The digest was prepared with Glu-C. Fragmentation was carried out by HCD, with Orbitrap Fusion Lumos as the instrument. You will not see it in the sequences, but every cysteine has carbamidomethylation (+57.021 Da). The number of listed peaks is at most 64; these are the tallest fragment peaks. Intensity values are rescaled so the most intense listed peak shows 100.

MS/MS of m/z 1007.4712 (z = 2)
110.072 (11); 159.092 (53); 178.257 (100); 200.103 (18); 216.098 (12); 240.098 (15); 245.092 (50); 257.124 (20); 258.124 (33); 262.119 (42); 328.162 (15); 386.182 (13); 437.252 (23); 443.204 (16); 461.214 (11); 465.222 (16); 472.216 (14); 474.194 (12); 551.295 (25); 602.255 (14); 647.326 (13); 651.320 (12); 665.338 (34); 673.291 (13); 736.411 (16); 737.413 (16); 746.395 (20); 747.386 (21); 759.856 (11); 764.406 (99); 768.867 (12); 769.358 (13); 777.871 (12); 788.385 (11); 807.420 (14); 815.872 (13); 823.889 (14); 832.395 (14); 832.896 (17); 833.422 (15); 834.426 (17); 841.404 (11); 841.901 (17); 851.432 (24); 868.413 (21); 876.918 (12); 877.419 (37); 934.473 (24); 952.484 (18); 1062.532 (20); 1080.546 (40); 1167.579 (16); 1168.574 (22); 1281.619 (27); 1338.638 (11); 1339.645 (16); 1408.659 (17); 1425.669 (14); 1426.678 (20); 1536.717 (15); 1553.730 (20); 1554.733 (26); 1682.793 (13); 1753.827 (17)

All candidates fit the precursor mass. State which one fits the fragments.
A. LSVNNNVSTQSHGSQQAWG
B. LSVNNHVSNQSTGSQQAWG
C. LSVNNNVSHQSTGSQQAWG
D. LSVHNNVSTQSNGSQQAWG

Option D. Number of matched b and y ions: 8 for A, 11 for B, 8 for C and 16 for D.

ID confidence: very high, 99%
Peak identities: 110.072 imm(H), 159.092 imm(W), 200.103 int(QA), 216.098 int(QS), 257.124 int(QQ), 258.124 int(AW), 262.119 y2, 328.162 int(NNV), 386.182 int(QAW), 437.252 b4, 443.204 y4-H2O, 461.214 y4, 465.222 int(VHNN), 551.295 b5, 647.326 b6-H2O, 665.338 b6, 736.411 a7, 746.395 b7-H2O, 747.386 b7-NH3, 764.406 b7, 768.867 b15-NH3²⁺, 832.395 b16-H2O²⁺, 832.896 b16-NH3²⁺, 833.422 b8-H2O, 841.404 b16²⁺, 841.901 b16²⁺ 13C, 851.432 b8, 868.413 b17-NH3²⁺, 876.918 b17²⁺, 934.473 b9-H2O, 952.484 b9, 1062.532 b10-H2O, 1080.546 b10, 1167.579 b11, 1168.574 b11 13C, 1281.619 b12, 1338.638 b13, 1339.645 b13 13C, 1408.659 b14-NH3, 1425.669 b14, 1426.678 b14 13C, 1536.717 b15-NH3, 1553.730 b15, 1554.733 b15 13C